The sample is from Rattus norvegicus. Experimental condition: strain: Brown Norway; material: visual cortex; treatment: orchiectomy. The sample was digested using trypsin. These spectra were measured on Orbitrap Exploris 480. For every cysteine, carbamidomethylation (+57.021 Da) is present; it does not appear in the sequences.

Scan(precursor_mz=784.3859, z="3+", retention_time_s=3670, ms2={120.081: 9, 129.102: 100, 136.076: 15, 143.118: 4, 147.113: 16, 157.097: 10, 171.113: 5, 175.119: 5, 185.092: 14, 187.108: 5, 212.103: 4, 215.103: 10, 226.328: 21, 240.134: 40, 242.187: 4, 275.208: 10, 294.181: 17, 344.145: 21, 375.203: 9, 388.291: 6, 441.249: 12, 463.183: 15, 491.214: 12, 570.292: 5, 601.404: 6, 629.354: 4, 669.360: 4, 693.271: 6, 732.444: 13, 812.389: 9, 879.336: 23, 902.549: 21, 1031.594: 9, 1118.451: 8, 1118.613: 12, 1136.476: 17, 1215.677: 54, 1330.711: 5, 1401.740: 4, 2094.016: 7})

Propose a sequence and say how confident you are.
EKPSYDTEADPSEGLMNVLKK
Est. probability: 99%

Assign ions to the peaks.
y(1)-H2O (129.102), imm Y (136.076), internal GL-CO (143.118), y(1) (147.113), internal PS-CO (157.097), internal GL (171.113), internal PS (185.092), b(2)-H2O (240.134), internal LK (242.187), y(2) (275.208), y(3) (388.291), internal PSYD (463.183), y(5) (601.404), internal PSYDTE (693.271), y(6) (732.444), y(8) (902.549), y(9) (1031.594), b(10) (1136.476), y(11) (1215.677), y(12) (1330.711), y(13) (1401.740), y(19) (2094.016)